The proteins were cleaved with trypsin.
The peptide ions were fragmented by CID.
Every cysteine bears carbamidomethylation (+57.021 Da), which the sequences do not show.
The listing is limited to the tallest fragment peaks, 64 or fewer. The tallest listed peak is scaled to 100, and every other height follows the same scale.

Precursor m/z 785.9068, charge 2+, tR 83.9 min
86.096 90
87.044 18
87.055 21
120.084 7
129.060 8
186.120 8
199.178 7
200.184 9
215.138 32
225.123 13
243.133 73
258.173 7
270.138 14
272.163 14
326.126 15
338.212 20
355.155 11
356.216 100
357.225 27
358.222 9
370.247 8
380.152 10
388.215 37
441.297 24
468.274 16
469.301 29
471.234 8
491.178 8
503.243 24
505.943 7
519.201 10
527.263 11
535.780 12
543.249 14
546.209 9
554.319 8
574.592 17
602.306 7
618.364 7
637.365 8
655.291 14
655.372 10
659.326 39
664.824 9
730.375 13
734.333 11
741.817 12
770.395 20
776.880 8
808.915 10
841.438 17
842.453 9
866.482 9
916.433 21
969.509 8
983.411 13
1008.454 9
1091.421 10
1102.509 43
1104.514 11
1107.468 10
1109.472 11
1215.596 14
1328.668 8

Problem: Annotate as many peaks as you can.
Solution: 388.215 y(4), 503.243 y(5), 602.306 y(6), 659.326 y(7), 730.375 y(8), 916.433 y(10), 1102.509 y(11), 1215.596 y(12), 1328.668 y(13), 243.133 b(2), 356.216 b(3), 469.301 b(4), 655.372 b(5), 770.395 b(6), 841.438 b(7), 969.509 b(9), 543.249 y(11)-NH3++, 225.123 b(2)-H2O, 338.212 b(3)-H2O, 637.365 b(5)-H2O, 215.138 a(2), 86.096 imm L/I

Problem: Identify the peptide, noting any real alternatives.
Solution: ELLIWDAAGVDPSGK
Conf.: very strong

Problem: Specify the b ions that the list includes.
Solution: b2, b3, b4, b5, b6, b7 and b9.

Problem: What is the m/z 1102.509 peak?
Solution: That's y(11) at m/z 1102.509, in other words the last 11 residues (WDAAGVDPSGK), charge 1+.

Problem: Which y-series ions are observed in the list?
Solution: y4, y5, y6, y7, y8, y10, y11, y12 and y13.